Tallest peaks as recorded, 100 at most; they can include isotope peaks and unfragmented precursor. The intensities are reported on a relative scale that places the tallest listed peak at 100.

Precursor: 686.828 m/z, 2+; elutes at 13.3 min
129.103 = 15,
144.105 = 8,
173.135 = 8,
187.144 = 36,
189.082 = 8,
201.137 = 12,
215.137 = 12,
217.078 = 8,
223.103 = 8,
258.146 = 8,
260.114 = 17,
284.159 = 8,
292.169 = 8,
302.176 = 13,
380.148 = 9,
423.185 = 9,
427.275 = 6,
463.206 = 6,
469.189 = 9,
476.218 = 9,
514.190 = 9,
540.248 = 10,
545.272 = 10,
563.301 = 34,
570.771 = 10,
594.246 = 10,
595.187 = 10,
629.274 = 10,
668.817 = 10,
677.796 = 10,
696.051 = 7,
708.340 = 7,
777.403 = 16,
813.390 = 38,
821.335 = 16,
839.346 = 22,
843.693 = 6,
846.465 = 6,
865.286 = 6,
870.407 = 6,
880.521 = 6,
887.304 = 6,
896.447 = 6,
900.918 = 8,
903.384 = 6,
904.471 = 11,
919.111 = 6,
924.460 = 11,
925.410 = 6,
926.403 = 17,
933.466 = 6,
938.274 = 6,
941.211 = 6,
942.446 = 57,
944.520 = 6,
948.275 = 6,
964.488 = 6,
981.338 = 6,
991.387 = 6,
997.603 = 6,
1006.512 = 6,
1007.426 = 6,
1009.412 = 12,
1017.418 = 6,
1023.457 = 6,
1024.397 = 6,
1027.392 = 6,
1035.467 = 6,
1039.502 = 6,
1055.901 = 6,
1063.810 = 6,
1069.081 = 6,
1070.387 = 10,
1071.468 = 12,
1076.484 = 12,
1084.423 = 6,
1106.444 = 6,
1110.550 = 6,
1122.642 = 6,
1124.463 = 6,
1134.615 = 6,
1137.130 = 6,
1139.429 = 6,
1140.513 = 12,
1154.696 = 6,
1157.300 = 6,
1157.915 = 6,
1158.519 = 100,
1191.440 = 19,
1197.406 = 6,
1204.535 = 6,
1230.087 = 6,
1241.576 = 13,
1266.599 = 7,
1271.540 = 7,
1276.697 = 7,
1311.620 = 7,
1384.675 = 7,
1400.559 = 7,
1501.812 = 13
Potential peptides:
* TLSEESYKDSTL 0.99
Modifications: none; Molecular formula: C58H93N13O25; Calculated monoisotopic mass: 1371.6406 Da; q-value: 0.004; Observed mass: 1371.641 Da; Residues whose order the peaks leave open: T1-L2, S6-Y7, K8-S10
Peak annotations:
- 563.301: y5+
- 813.390: y7+
- 942.446: y8+
- 1071.468: y9+
- 1158.519: y10+
- 215.137: b2+
- 302.176: b3+
- 1140.513: b10+
- 1241.576: b11+
- 925.410: y8-NH3+
- 463.206: y8-NH3++
- 284.159: b3-H2O+
- 629.274: b6-H2O+
- 1035.467: b9-H2O+
- 187.144: a2+
- 380.148: internal ESY

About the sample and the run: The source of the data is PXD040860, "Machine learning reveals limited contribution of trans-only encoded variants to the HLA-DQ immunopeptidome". Sample source (organism): Homo sapiens. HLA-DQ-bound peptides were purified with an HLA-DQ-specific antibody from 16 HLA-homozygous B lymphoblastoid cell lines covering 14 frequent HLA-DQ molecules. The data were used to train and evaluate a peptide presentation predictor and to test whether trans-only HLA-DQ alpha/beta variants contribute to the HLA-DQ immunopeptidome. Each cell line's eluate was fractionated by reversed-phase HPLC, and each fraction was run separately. Experimental condition: run type: fraction series; material: HLA-homozygous B lymphoblastoid cells; medium: RPMI with 15% fetal bovine serum and sodium pyruvate; extract: HLA-DQ-bound peptides (SPVL3 antibody affinity eluate); fraction: RP-HPLC fraction 18. The peptides were analyzed without enzymatic digestion. Instrument | TripleTOF 5600.